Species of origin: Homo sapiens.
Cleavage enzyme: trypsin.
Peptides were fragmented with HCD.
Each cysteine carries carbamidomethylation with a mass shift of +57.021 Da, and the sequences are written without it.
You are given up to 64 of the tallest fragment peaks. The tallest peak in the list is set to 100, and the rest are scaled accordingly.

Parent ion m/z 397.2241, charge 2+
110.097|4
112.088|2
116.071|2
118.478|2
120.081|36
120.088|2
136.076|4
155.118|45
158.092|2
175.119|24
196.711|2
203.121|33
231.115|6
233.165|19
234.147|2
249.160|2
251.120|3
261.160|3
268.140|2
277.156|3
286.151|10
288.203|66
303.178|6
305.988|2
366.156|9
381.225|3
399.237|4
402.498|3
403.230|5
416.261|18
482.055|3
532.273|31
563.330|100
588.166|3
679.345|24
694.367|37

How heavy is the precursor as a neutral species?
792.434 Da, obtained as 2 × (m/z − 1.00728).

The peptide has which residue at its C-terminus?
The residue is arginine (R).

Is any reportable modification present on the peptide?
No.

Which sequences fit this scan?
VMFLQR - 99%

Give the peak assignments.
- 112.09: imm. R-NH3
- 120.08: imm. F
- 158.09: y1-NH3
- 175.12: y1
- 203.12: a2
- 231.12: b2
- 233.17: internal FL-CO
- 261.16: internal FL
- 286.15: y2-NH3
- 303.18: y2
- 399.24: y3-NH3
- 416.26: y3
- 563.33: y4
- 694.37: y5

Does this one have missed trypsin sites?
No missed cleavages.

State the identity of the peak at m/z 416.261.
m/z 416.261 represents y3, namely the last 3 residues (LQR), charge 1+.

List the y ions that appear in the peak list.
y1, y2, y3, y4 and y5.

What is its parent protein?
Paired amphipathic helix protein Sin3b (SIN3B, O75182), residues 955 to 960.